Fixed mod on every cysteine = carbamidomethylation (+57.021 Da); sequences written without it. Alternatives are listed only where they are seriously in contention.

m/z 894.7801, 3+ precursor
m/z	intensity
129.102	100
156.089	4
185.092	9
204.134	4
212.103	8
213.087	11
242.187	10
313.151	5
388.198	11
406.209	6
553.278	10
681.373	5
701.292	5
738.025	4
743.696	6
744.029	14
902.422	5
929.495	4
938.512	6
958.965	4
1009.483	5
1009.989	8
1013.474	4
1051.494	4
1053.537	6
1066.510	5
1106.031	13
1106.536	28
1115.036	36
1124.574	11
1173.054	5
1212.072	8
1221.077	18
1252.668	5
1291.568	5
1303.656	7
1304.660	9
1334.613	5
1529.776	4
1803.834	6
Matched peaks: no ion series assigned
ID: no peptide assigned

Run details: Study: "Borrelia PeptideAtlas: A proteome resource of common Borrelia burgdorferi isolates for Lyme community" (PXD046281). The sample was sourced from Borreliella burgdorferi. Experimental condition: run type: fraction series; strain: B31-5A4; extract: total proteome, high pH reversed-phase fractionation; fraction: fraction 7.